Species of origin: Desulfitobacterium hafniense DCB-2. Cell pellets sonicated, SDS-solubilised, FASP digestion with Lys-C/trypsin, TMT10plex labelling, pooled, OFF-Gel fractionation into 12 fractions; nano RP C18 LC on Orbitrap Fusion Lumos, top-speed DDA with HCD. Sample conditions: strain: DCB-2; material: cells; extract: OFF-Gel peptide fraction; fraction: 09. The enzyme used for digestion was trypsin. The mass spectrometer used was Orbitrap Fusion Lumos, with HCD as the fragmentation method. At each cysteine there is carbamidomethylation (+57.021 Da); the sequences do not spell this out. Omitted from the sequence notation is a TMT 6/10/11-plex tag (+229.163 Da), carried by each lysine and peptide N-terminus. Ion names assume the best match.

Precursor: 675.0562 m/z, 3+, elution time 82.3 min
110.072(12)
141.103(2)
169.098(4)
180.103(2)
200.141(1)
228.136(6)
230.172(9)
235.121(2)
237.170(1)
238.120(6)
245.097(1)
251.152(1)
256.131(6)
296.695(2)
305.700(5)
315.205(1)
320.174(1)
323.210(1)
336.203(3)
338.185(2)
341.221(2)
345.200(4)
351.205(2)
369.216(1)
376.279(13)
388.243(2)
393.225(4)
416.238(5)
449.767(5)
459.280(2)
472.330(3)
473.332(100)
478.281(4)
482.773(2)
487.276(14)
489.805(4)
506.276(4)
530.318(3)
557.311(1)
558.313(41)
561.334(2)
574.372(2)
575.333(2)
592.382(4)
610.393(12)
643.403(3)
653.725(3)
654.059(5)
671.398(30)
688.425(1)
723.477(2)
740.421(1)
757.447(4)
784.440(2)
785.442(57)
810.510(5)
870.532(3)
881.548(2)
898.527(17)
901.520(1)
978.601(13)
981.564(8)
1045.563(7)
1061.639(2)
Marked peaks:
y1 +K: 376.28
y2 +P: 473.33
y2^2: 237.17
y3 +H: 610.39
y3^2: 305.70
y4 +I: 723.48
y5 +S: 810.51
y6 +A: 881.55
y7 +P: 978.60
y7^2: 489.81
b1 +D: 345.20
b2 +A: 416.24
b3 +A: 487.28
b4 +A: 558.31
b5 +L: 671.40
b6 +N: 785.44
b7 +L: 898.53
b8 +M(ox): 1045.56
y3-H2O: 592.38
y8-CH4SO: 1061.64
b8-CH4SO: 981.56
a2: 388.24
a3: 459.28
a4: 530.32
a5: 643.40
a6: 757.45
a7: 870.53
p-CH4SO^3: 653.73
int PA-CO: 141.10
int PA: 169.10
int LN-CO: 200.14
int LN: 228.14
int HP: 235.12
int PAS-H2O: 238.12
int M(ox)P: 245.10
int IH: 251.15
int PAS: 256.13
int SIH-H2O: 320.17
int SIH: 338.19
int LNL: 341.22
int PASI: 369.22
int PASIH: 506.28
H immonium: 110.07
whole tag: 230.17
p-CH4SO^3 isotope: 654.06
Plausible peptides:
  DAAALNLM(ox)PASIHPK (confidence 0.99)
Elemental formula: C84[13C]8H153N21[15N]2O25S
Bond coverage: 14 of 14
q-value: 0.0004
Protein's organism: Desulfitobacterium hafniense